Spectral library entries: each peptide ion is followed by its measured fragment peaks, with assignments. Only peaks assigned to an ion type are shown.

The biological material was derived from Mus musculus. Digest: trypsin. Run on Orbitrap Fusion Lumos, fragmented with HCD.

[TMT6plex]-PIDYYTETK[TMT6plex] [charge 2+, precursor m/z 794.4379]
230.1704=999 (whole tag)
376.2764=370 (y1+)
412.3127=168 (a2+)
440.3078=133 (b2+)
477.3240=296 (y2+)
555.3346=679 (b3+)
606.3685=101 (y3+)
707.4147=209 (y4+)
718.3984=150 (b4+)
870.4778=126 (y5+)
881.4609=97 (b5+)
982.5095=88 (b6+)
1033.5417=224 (y6+)
1131.5365=167 (y7-NH3+)
Match probability: 0.99

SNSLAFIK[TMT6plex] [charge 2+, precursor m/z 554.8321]
120.0807=106 (immonium F)
173.1284=112 (int SL-CO)
174.0873=43 (a2+)
184.0716=37 (b2-H2O+)
185.0556=56 (b2-NH3+)
191.1177=38 (int AF-CO)
201.1234=104 (int SL)
202.0822=441 (b2+)
219.1126=22 (int AF)
230.1700=256 (whole tag)
254.1498=44 (int SLA-H2O)
261.1194=40 (a3+)
271.1037=522 (b3-H2O+)
272.0877=77 (b3-NH3+)
272.1605=75 (int SLA)
289.1143=308 (b3+)
297.1556=33 (int NSL-H2O)
315.1662=24 (int NSL)
376.2757=988 (y1+)
384.1877=83 (b4-H2O+)
385.1719=33 (b4-NH3+)
455.2246=28 (b5-H2O+)
489.3597=744 (y2+)
636.4277=999 (y3+)
707.4648=924 (y4+)
820.5487=136 (y5+)
907.5796=107 (y6+)
Match probability: 0.99